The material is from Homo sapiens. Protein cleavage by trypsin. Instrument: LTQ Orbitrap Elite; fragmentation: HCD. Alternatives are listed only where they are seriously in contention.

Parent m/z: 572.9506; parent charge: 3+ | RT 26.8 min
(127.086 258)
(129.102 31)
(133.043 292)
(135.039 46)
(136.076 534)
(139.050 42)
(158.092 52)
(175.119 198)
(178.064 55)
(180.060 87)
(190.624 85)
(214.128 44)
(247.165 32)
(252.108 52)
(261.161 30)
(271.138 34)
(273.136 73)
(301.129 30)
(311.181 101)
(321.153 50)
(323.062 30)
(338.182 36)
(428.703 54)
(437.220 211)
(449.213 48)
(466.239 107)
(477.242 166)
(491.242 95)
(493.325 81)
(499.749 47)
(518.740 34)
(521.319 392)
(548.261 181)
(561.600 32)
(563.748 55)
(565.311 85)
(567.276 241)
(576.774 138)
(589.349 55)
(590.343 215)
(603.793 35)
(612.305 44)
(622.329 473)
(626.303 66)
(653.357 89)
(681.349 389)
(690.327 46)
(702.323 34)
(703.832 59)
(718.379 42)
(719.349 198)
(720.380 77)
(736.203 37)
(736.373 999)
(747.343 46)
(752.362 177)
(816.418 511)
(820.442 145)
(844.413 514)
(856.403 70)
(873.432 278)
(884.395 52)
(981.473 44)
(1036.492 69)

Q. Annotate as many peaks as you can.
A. 175.119 y1, 338.182 y2, 466.239 y3, 565.311 y4, 622.329 y5, 736.373 y6, 873.432 y7, 437.220 y7^2+, 1036.492 y8, 703.832 y11^2+, 752.362 y12^2+, 214.128 b1, 311.181 b2, 521.319 b4, 261.161 b4^2+, 681.349 b5, 844.413 b6, 981.473 b7, 491.242 b7^2+, 548.261 b8^2+, 576.774 b9^2+, 626.303 b10^2+, 690.327 b11^2+, 158.092 y1-NH3, 321.153 y2-NH3, 449.213 y3-NH3, 719.349 y6-NH3, 856.403 y7-NH3, 428.703 y7-NH3^2+, 493.325 a4, 653.357 a5, 816.418 a6, 567.276 parent-NH3^3+, 252.108 internal HN, 271.138 internal NGV, 273.136 internal YH-CO, 301.129 internal YH, 133.043 Imm-C(cam), 136.076 Imm-Y

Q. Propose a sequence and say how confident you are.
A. (cam)-RPPLC(cam)YHNGVQYR
Match probability: 90%

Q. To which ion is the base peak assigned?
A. The signal at m/z 736.373 is annotated y6: the last 6 residues (NGVQYR), charge 1+.